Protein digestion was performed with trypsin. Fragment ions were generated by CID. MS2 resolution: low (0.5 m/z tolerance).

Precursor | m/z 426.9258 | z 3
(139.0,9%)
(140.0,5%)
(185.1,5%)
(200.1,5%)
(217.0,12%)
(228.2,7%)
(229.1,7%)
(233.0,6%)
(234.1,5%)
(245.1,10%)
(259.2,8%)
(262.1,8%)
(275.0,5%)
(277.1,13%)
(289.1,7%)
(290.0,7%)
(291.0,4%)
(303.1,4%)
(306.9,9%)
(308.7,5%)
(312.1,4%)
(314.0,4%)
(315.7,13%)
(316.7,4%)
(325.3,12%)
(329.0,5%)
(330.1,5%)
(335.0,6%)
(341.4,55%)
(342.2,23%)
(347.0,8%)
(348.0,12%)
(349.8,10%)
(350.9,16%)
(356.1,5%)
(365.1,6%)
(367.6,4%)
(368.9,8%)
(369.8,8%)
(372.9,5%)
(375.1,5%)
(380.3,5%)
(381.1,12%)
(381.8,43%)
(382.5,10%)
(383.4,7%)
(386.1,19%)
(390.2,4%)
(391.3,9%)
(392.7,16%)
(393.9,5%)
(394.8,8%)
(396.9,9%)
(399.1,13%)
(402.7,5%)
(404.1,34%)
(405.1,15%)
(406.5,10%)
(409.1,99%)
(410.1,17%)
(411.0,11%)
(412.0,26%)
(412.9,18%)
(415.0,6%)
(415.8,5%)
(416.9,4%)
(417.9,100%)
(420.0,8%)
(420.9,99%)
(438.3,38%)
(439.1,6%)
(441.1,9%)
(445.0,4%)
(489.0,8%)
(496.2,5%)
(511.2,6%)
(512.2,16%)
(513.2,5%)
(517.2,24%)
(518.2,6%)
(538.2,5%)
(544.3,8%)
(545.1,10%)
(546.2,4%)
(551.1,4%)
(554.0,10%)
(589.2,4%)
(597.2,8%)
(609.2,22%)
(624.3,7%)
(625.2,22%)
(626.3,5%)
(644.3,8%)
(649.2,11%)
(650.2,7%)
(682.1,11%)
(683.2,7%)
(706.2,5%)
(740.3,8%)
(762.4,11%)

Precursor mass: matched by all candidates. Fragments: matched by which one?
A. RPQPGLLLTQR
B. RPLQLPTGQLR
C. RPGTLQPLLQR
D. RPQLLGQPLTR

RPQPGLLLTQR (A). Tally of matched b and y ions: 13 for A, 6 for B, 7 for C and 5 for D.

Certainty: 0.95
Ions assigned:
| m/z | ion |
|---|---|
| 303.1 | y2 +QR |
| 404.1 | y3 +T |
| 517.2 | y4 +L |
| 315.7 | y5 2+ +L |
| 649.2 | b6 |
| 325.3 | b6 2+ |
| 762.4 | b7 +L |
| 381.8 | b7 2+ |
| 438.3 | b8 2+ +L |
| 386.1 | y3-H2O |
| 420.9 | p-H2O 3+ |